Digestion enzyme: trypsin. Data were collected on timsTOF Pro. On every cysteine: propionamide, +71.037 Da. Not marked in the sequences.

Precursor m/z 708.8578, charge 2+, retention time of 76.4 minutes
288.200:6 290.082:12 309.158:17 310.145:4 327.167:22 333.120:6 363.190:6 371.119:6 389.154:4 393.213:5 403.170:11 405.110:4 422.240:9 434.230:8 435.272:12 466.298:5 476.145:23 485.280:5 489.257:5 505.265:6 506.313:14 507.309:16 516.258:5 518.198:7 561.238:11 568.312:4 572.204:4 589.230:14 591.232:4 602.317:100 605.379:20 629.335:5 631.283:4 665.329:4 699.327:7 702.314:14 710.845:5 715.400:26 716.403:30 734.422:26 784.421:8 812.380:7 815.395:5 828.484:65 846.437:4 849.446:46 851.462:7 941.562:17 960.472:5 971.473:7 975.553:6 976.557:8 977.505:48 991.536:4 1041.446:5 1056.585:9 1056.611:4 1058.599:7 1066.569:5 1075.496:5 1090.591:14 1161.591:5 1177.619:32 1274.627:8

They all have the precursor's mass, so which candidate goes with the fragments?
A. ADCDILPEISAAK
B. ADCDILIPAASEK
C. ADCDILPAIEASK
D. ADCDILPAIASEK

It's B: ADCDILIPAASEK.

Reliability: high, 99%
Annotation: 602.317 y6, 828.484 y8, 715.400 y7, 476.145 b4, 327.167 int(PAAS), 941.562 y9, 702.314 b6, 589.230 b5, 561.238 a5, 1056.585 y10, 434.230 y4, 505.265 y5, 363.190 y3, 333.120 a3, 815.395 b7, 405.110 int(DCD)